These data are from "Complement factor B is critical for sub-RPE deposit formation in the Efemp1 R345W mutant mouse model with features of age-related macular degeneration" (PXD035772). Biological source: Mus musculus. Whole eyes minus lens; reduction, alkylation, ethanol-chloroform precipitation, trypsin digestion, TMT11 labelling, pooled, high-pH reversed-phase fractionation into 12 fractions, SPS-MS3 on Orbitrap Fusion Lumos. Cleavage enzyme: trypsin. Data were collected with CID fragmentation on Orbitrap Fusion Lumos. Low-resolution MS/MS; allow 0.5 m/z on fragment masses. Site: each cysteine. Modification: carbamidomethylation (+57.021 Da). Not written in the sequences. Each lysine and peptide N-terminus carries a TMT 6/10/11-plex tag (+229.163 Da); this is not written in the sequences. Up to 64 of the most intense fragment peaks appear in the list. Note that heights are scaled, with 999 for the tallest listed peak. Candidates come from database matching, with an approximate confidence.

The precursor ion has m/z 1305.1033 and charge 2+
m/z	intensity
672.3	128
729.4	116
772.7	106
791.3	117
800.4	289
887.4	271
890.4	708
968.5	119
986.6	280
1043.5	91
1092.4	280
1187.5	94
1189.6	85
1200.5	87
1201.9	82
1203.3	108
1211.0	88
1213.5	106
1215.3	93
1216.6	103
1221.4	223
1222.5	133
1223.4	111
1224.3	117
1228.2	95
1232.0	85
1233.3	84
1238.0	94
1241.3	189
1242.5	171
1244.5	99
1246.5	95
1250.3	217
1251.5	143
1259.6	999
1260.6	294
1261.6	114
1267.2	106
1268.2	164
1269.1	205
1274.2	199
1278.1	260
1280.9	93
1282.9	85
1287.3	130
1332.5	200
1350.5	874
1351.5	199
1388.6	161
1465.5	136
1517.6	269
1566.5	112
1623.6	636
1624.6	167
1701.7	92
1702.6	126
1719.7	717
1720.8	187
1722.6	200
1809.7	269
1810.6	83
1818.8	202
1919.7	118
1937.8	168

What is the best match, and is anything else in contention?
{"LNQSGASVGTDEESDVTQEEER": "99%"}

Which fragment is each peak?
672.3 b4, 729.4 b5, 791.3 y6, 800.4 b6, 887.4 b7, 890.4 y7, 968.5 b8-H2O, 986.6 b8, 1043.5 b9, 1092.4 y9, 1221.4 y10, 1222.5 y10 M+1, 1259.6 b11, 1260.6 b11 M+1, 1332.5 y11-H2O, 1350.5 y11, 1351.5 y11 M+1, 1388.6 b12, 1465.5 y12, 1517.6 b13, 1566.5 y13, 1623.6 y14, 1624.6 y14 M+1, 1701.7 b15-H2O, 1702.6 b15-NH3, 1719.7 b15, 1720.8 b15 M+1, 1722.6 y15, 1809.7 y16, 1810.6 y16 M+1, 1818.8 b16, 1919.7 y18-H2O or b17, 1937.8 y18

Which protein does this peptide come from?
E3 SUMO-protein ligase RanBP2 (Ranbp2, Q9ERU9), residues 2121 to 2142.

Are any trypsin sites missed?
It has none.